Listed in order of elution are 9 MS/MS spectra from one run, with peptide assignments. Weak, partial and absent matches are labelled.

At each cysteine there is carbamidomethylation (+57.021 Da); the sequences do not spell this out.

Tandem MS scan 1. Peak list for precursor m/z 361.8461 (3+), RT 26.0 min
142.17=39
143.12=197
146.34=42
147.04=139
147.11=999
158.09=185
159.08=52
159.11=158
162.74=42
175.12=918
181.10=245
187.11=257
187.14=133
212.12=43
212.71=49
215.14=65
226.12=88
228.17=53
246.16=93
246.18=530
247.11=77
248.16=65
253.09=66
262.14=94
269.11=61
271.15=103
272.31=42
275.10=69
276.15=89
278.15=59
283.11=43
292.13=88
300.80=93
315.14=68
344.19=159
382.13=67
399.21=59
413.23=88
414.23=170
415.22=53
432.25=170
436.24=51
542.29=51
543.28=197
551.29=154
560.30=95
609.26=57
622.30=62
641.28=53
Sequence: no reliable match

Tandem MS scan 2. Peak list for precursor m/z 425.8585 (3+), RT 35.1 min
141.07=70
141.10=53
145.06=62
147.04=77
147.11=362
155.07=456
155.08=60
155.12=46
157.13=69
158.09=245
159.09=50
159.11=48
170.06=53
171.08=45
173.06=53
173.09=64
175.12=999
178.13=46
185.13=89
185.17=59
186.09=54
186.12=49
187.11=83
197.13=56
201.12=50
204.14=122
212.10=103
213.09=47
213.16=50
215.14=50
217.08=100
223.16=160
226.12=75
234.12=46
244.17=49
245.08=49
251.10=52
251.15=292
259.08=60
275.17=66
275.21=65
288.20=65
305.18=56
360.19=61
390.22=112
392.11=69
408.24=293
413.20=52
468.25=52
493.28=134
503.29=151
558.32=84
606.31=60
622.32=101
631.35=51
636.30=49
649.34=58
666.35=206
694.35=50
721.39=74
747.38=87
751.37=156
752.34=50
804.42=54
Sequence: YDEM[Oxidation]VESMKK
ID confidence: 75%
Annotation:
| m/z | ion |
|---|---|
| 147.11 | y1+ +K |
| 275.21 | y2+ +K |
| 493.28 | y4+ +SM |
| 622.32 | y5+ +E |
| 721.39 | y6+ +V |
| 251.10 | a2+ |

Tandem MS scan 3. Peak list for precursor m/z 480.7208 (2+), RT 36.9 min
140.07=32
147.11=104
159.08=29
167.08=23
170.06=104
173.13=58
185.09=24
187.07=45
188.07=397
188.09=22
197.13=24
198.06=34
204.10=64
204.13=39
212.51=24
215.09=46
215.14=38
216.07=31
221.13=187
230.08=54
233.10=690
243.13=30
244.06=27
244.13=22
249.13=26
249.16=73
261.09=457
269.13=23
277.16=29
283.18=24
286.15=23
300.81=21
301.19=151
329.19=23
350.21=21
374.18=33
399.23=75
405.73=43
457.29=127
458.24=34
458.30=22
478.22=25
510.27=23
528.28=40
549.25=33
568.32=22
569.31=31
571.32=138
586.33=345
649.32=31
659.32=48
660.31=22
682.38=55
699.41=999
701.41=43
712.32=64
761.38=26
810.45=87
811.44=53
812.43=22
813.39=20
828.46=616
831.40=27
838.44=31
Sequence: unknown
Several fragments fit a peptide of similar m/z: MELERPGK/2 at m/z 480.25, with y1+ 147.11, y2+ 204.13, b2+ 261.09, y3+ 301.19, b3+ 374.18, y4+ 457.29, y5+ 586.33, b5+ 659.32, y6+ 699.41, b7+ 813.39, y7+ 828.46

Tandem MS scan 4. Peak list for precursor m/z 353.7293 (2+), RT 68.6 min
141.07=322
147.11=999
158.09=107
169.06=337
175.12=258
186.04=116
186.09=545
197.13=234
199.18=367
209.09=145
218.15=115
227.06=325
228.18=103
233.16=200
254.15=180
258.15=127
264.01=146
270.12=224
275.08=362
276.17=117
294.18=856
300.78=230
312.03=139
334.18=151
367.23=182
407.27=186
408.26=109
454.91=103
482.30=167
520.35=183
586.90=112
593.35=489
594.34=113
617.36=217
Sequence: unidentified

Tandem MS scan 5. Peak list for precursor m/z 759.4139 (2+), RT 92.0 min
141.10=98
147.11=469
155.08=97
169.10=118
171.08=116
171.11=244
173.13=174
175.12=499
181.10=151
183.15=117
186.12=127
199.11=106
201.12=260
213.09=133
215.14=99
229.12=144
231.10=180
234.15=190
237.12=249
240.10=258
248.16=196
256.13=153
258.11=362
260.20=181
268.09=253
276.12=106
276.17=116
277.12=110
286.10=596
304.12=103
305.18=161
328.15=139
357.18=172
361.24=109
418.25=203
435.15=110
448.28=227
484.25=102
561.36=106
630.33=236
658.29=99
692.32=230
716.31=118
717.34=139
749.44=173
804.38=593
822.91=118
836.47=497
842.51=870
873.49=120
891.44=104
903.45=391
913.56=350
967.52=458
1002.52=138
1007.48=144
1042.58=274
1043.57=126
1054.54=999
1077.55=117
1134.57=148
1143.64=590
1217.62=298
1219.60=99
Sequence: SSTVTEAPIAVVTSR
ID confidence: 90%
Mods: none; Share of listed intensity explained: 21%; Source protein: Serine/threonine-protein kinase Nek9 (Nek9, A0A8I6AQL7)
Annotation:
| m/z | ion |
|---|---|
| 175.12 | y1+ +R |
| 842.51 | y8+ |
| 1042.58 | y10+ +EA |
| 1143.64 | y11+ +T |
| 276.12 | b3+ +SST |
| 448.28 | y9-H2O++ |
| 258.11 | b3-H2O+ |
| 357.18 | b4-H2O+ |

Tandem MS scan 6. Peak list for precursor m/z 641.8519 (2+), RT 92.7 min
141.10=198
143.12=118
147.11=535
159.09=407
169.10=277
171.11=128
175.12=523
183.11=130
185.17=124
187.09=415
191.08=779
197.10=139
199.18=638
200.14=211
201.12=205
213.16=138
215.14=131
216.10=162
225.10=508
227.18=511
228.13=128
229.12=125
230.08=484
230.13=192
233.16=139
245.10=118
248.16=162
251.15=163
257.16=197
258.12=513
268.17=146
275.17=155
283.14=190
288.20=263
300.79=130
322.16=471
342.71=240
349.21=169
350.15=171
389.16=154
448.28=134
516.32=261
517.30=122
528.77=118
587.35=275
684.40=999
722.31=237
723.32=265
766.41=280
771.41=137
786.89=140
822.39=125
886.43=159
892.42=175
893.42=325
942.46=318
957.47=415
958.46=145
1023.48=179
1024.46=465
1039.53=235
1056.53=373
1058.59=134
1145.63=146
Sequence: HSLSLLDLEQK
ID confidence: 50%
Alternatives: LLVADKDFSFK (confidence 25%)
Another sequence also explains some of the peaks.
Annotation (top candidate):
| m/z | ion |
|---|---|
| 147.11 | y1+ +K |
| 275.17 | y2+ +Q |
| 517.30 | y4+ +LE |
| 1058.59 | y9+ |
| 1145.63 | y10+ +S |
| 225.10 | b2+ +HS |
| 766.41 | b7+ |
| 257.16 | y2-H2O+ |
| 197.10 | a2+ |

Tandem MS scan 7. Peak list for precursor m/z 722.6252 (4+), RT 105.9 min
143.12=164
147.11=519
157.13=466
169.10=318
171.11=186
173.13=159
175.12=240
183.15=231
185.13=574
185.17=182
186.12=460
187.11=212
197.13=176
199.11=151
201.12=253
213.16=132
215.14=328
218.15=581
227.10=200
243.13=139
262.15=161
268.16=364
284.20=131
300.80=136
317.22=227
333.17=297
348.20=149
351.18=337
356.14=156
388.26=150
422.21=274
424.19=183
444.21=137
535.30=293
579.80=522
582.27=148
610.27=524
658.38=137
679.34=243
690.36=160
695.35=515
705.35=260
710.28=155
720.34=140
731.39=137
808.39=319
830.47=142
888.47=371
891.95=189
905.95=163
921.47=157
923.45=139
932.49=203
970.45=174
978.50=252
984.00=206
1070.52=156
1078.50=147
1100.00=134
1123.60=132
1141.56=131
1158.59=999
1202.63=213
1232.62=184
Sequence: not identified

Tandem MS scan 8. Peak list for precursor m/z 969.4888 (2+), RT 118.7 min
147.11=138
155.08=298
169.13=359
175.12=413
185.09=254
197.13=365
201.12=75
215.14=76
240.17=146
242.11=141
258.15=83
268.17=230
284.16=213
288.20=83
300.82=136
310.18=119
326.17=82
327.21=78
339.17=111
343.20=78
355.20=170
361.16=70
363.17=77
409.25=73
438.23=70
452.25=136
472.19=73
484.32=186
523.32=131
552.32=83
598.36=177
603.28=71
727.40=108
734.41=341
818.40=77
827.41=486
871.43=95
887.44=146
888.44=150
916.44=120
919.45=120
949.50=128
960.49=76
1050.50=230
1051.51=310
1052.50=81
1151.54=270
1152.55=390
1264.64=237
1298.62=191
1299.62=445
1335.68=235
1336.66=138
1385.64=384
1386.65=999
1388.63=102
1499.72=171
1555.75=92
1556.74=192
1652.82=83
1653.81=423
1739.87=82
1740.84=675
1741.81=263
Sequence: ELCSLASDLSQPDLVYK
ID confidence: 70%
Annotation:
| m/z | ion |
|---|---|
| 147.11 | y1+ +K |
| 310.18 | y2+ +Y |
| 409.25 | y3+ +V |
| 734.41 | y6+ +PDL |
| 949.50 | y8+ +SQ |
| 1264.64 | y11+ +SDL |
| 1335.68 | y12+ +A |
| 603.28 | b5+ |
| 472.19 | b4-H2O+ |
| 215.14 | a2+ |
| 960.49 | precursor-H2O++ |

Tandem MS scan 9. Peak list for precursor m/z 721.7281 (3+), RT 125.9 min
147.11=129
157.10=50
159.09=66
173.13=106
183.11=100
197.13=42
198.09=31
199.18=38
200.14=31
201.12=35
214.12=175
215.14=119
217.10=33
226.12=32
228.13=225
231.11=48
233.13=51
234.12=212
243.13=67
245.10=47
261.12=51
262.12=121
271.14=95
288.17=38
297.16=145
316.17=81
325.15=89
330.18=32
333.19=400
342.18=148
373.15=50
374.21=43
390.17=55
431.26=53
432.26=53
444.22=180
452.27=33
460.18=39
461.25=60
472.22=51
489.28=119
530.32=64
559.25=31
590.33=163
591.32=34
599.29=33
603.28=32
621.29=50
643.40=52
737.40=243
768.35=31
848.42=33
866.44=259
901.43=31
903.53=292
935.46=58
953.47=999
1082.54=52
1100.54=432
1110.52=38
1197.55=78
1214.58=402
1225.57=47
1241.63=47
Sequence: no reliable match
Several fragments fit a peptide of similar m/z: AGVNFSEFTGVWK/2 at m/z 721.36, with y1+ 147.11, b3+ 228.13, y2+ 333.19, b4+ 342.18, y3+ 432.26, y5+ 590.33, y6+ 737.40, y7+ 866.44, y8+ 953.47, y9+ 1100.54, y10+ 1214.58

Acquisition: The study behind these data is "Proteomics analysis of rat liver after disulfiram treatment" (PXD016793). The sample originates from Rattus norvegicus. The sample: strain: Sprague-Dawley; material: liver; treatment: disulfiram; dose: 100 mg/kg body weight; medium: standard diet; time: 12 weeks. The protease here was trypsin. Run on Q Exactive, fragmented with HCD.